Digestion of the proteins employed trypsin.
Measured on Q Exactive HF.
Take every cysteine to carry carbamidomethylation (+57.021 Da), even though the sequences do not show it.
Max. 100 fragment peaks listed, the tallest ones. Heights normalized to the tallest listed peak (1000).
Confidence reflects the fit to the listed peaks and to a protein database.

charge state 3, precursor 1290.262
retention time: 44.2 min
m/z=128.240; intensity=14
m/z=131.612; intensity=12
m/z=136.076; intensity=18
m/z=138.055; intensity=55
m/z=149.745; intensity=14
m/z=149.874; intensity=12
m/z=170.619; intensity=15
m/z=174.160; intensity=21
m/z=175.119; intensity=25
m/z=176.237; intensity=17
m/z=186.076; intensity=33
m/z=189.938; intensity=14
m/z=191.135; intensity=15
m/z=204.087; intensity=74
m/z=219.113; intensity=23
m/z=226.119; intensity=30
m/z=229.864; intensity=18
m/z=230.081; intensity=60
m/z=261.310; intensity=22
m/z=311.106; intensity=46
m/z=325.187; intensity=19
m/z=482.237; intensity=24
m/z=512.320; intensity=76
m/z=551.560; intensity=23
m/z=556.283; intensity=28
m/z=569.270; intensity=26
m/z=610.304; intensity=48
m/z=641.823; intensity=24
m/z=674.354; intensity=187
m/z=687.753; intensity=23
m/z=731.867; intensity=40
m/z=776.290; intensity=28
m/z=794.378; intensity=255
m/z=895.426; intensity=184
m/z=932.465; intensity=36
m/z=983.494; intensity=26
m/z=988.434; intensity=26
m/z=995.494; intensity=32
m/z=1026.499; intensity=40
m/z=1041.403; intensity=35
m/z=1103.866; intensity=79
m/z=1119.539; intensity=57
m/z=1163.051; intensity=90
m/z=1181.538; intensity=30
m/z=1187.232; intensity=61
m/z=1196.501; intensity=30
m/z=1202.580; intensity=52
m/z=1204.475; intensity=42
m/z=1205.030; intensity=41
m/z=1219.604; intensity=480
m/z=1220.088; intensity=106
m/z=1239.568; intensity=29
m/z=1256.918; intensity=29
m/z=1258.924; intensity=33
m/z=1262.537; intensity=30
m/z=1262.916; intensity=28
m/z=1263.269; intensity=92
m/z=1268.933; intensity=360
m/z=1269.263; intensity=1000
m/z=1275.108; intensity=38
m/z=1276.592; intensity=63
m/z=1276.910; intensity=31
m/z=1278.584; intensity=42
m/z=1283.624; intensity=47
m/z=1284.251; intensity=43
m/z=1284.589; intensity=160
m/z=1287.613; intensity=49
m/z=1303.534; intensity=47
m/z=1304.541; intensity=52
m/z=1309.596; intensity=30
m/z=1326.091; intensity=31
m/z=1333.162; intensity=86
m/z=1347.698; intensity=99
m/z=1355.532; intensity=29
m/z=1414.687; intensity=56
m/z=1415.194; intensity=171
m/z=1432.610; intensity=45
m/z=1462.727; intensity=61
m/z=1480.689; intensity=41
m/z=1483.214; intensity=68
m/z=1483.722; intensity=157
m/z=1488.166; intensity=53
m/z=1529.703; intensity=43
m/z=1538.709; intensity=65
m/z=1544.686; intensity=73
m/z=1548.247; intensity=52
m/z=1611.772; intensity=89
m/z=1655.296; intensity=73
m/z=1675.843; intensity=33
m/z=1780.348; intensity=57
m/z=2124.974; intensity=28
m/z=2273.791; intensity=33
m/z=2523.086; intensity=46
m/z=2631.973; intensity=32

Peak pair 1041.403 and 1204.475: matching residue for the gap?
Taking the difference yields 163.072, in agreement with tyrosine (Y), residue mass 163.063.

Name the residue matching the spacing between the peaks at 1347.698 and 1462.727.
The gap is 115.029, which matches aspartate (D), residue mass 115.027.

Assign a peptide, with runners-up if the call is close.
YM[+15.9949]SYSGAQHYVQISGESTSTNVDKPQVTPQSGSYR
Confidence in the match: 0.99

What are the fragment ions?
- y1, 175.12
- y4, 482.24
- y5, 569.27
- y7, 794.38
- y8, 895.43
- y11, 1219.60
- y11 2+, 610.30
- y12, 1347.70
- y12 2+, 674.35
- y13, 1462.73
- y13 2+, 731.87
- y15, 1675.84
- y17 2+, 932.47
- y19 2+, 1026.50
- y21 2+, 1119.54
- y22 2+, 1163.05
- y24 2+, 1283.62
- y25 2+, 1333.16
- y26 2+, 1414.69
- y27 2+, 1483.21
- b2, 311.11
- b7, 776.29
- b9, 1041.40
- b10, 1204.48
- b11, 1303.53
- b13, 1544.69
- y11-NH3, 1202.58
- y24-NH3 2+, 1275.11
- b13-CH4SO, 1480.69
- b28-NH3 2+, 1529.70
- prec-CH4SO 3+, 1268.93
- prec-H2O 3+, 1284.25
- prec-NH3 3+, 1284.59
- internal-PQ, 226.12
- internal-PQV, 325.19
- Imm-Y, 136.08
- prec-CH4SO 3+ M+1, 1269.26
- b11 M+1, 1304.54
- y26 2+ M+1, 1415.19
- y27 2+ M+1, 1483.72

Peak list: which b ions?
b2, b7, b9, b10, b11 and b13.

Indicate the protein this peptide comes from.
Cell wall hydrolase (NAB2_3456, A0AAW3RB42, Lactiplantibacillus plantarum), residues 616 to 650 (shared; other genes: 3).

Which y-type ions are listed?
y1, y4, y5, y7, y8, y11, y12, y13, y15, y17, y19, y21, y22, y24, y25, y26 and y27.